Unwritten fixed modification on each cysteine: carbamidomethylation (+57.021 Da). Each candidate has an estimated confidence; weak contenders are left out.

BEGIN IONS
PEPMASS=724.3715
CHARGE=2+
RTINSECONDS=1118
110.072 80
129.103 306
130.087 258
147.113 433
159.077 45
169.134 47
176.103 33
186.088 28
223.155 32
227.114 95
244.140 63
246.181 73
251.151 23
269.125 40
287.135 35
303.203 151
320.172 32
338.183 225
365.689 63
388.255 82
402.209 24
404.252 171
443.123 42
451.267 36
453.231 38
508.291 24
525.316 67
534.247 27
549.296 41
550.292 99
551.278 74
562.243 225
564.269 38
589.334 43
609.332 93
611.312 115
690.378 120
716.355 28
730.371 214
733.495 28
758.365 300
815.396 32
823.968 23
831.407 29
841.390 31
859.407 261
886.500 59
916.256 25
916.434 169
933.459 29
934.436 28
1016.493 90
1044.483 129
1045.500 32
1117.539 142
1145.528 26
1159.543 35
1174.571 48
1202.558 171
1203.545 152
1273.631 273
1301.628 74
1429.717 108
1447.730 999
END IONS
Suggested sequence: SRGTCPVTGQTGVK
Assignment confidence: confident
Formula: C58H102N20O21S
Intensity explained: 74%
Backbone bonds with an ion: 10 of 13
From protein: Uncharacterized protein (FUT82_15570, A0A0B7H029)
Location: 17-30
Measured neutral mass: 1446.728 Da
Stretches of unproven order: S1-R2, G3-T4, P6-V7
Ions assigned: 1447.730: precursor; 147.113: y1; 129.103: y1-18; 758.365: b7; 1273.631: a13; 859.407: b8; 130.087: y1-17; 562.243: b5; 730.371: a7; 1202.558: b12; 404.252: y4; 916.434: b9; 303.203: y3; 1117.539: a11; 1044.483: b10; 690.378: y7; 227.114: b2-17; 1016.493: a10; 1301.628: b13; 246.181: y2; 244.140: b2; 886.500: y9; 1174.571: a12; 159.077: internal-GT; 589.334: y6; 269.125: internal-TGQ-18; 564.269: b11-18^2; 287.135: internal-TGQ; 841.390: b8-18; 186.088: internal-GQ; 534.247: a5; 1145.528: b11; 402.209: b4

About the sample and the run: Sample conditions: material: cell pellet. The protease used was trypsin. The measurements were made on Q Exactive.